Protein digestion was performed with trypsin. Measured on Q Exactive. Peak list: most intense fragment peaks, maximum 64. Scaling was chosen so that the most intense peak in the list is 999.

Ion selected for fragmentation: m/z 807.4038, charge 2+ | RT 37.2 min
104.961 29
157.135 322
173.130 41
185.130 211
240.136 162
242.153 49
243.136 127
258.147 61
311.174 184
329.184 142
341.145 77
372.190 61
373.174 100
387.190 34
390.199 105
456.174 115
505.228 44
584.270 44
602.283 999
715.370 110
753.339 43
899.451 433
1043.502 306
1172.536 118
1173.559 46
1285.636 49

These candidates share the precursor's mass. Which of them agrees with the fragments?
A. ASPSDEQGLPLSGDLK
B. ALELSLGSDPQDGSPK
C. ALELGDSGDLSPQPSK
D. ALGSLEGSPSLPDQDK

D, which is ALGSLEGSPSLPDQDK.

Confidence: 99%
Ion assignments:
ion	m/z
y5	602.283
b10	899.451
a2	157.135
y10	1043.502
b2	185.130
b4-18	311.174
internal-LGS-18	240.136
b4	329.184
internal-LE	243.136
y11	1172.536
internal-PDQD	456.174
b8	715.370
y3	390.199
y3-17	373.174
y3-18	372.190
internal-LGS	258.147
b3	242.153
y12	1285.636
y5-18	584.270
y4	505.228
internal-GSLE	387.190